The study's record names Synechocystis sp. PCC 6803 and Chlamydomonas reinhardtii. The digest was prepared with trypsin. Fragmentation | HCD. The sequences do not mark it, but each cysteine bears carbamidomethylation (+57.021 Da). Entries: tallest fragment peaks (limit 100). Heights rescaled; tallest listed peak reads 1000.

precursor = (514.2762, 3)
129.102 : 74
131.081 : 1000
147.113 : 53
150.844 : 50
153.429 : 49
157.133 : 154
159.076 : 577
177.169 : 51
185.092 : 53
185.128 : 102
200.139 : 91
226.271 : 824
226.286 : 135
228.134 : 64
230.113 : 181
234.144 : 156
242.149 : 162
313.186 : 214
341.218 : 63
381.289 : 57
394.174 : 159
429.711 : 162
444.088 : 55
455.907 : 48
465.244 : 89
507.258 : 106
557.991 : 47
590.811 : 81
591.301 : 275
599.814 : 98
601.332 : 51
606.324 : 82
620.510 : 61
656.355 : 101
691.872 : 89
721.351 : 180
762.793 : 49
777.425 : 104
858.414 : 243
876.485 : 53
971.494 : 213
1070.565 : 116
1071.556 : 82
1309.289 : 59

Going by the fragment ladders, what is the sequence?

Converting the precursor at m/z 514.2762 (3+) to neutral mass gives 1539.807 Da.

y ions in order from the C-terminus, measured from water plus a proton (19.018):
y1 147.113: +128.095 = K
y2 234.144: +87.031 = S
y3 394.174: +160.030 = C(+57.02)
y4 507.258: +113.084 = L/I
y5 606.324: +99.066 = V
y6 721.351: +115.027 = D
y7 858.414: +137.063 = H
y8 971.494: +113.080 = L/I
y9 1070.565: +99.071 = V
Between the last y ion and the whole peptide (MH+): 470.25 = residues not identified by this step

b fragments, read from the N-terminus, starting with one proton (1.007):
b2 159.076: +158.069 = a mass that would fit A + S, or G + T
b3 230.113: +71.037 = A

Across the two ladders, b 230.113 to the complement of y 1070.565: 241.14 = a mass that would fit L/I + Q

These steps get as far as [gap 158.069]A[gap 241.14]VLHDVLCSK, leaving the gaps open. L is written for L/I.

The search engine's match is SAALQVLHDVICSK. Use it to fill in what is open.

SA accounts for the 158.069 gap (calc. 158.069).
LQ accounts for the 241.14 gap (calc. 241.143).
The whole peptide comes to 1539.808 Da, against 1539.807 measured.

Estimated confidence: firm
Labelled peaks: 147.11 y1 | 234.14 y2 | 394.17 y3 | 507.26 y4 | 606.32 y5 | 721.35 y6 | 858.41 y7 | 429.71 y7^2+ | 971.49 y8 | 1070.57 y9 | 599.81 y10^2+ | 656.36 y11^2+ | 691.87 y12^2+ | 159.08 b2 | 230.11 b3 | 129.10 y1-H2O | 590.81 y10-H2O^2+ | 591.30 y10-NH3^2+ | 131.08 a2 | 157.13 internal-AL-CO | 185.13 internal-AL | 200.14 internal-QV-CO | 228.13 internal-QV | 242.15 internal-LQ | 313.19 internal-ALQ | 341.22 internal-LQV | 465.24 internal-VLHD